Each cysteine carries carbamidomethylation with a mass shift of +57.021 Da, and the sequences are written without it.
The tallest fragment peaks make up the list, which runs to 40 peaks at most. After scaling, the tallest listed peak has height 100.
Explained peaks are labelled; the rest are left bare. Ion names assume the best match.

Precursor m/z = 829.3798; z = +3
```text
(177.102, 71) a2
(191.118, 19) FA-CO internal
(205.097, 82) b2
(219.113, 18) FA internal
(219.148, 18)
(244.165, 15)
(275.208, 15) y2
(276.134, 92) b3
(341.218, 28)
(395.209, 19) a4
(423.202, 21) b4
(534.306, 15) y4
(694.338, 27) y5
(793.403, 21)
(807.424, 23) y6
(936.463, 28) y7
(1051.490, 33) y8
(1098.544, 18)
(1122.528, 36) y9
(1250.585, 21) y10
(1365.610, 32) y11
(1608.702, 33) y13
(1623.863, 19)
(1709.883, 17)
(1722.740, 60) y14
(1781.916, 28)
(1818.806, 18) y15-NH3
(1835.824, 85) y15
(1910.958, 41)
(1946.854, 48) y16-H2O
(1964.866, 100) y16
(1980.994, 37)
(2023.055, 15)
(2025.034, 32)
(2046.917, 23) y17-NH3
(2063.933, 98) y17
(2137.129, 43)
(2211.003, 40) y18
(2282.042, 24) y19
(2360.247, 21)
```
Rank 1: GFAFVELNNEDQADELCCVKK
Confidence: secure
PTMs: only the fixed ones | Theoretical neutral mass: 2485.1254 Da | Error: -3.1 ppm | Source protein: RRM domain-containing protein (NEMVEDRAFT_v1g119483, A7SIF0) | Position in protein: 153-173 | Organism: Nematostella vectensis | Measured neutral mass: 2485.118 Da

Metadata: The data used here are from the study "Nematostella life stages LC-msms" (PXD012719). The sample was obtained from Nematostella vectensis. Proteins were cut into peptides with trypsin. Acquisition was done on Q Exactive. The peak lists were processed by MaxQuant, which moves fragments of known charge to their 1+ m/z.